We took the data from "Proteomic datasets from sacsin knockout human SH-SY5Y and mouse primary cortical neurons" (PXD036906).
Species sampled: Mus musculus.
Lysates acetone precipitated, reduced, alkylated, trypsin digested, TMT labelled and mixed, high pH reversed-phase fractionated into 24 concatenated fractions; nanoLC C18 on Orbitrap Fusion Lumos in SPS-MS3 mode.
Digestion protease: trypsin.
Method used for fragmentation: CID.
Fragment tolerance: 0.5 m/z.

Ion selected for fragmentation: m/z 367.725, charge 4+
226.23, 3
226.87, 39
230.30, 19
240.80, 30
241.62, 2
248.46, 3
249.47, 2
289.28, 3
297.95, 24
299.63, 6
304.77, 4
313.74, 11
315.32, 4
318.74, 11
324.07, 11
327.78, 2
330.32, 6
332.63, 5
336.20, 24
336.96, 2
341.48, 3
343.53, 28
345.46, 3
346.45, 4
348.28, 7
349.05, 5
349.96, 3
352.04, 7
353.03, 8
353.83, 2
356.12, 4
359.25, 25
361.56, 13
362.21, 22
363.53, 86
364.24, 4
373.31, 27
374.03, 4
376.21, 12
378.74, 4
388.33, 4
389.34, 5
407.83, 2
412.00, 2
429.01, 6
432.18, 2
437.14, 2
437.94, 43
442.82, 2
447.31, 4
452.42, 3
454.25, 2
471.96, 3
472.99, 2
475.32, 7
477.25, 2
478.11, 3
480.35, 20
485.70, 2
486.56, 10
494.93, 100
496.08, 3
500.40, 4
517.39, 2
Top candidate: [TMT6plex]-LHNEVNRK[TMT6plex] (high)
Molecular formula: C58[13C]8H112N18[15N]2O17
Theoretical neutral mass: 1466.8723 Da
Intensity explained: 51%
Cleavages seen: 4 of 7
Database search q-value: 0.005
From protein: FAD-linked sulfhydryl oxidase ALR (Gfer, P56213)
Organism: Mus musculus
Precursor neutral mass: 1466.871 Da
Order taken from the database: L1-H2, V5-R7
Fragment annotation: b2 2+ 240.80; b3 2+ 297.95; b4 2+ 362.21; precursor-H2O 4+ 363.53; y4 2+ 373.31; y1 376.21; y5 2+ 437.94; b2 480.35; y6 2+ 494.93